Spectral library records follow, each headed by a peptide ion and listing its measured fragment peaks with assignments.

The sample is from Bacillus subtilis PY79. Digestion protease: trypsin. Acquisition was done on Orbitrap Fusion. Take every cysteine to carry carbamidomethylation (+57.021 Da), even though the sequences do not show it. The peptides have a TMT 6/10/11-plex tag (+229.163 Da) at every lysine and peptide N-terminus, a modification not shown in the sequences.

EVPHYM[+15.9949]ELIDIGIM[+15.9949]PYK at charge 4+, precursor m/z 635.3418
110.072 13 imm. H
120.081 15
136.076 12 imm. Y
185.165 9
230.171 34 cleaved tag
248.182 23
259.269 93
272.173 8
359.214 9 b1+
376.277 57 y1+
458.283 19 b2+
539.341 23 y2+
616.353 10
664.401 11 a4+
692.395 39 b4+
718.411 11
719.432 17 y4-CH4SO+
783.431 7 y4+
817.478 7
855.459 22 b5+
938.500 8 b6-CH4SO+
1002.496 27 b6+
1067.533 26 b7-CH4SO+
1103.542 13 a7+
1131.538 81 b7+
1180.624 17 b8-CH4SO+
1194.622 10
1216.628 25 a8+
1244.620 66 b8+
1345.847 7
1357.707 19 b9+
1401.803 8
1408.735 33 b10-CH4SO+
1461.849 7
1472.734 100 b10+
1578.845 7 b12-CH4SO+
1642.842 15 b12+
1691.906 15
2381.334 10
2539.457 14
Probability: 99%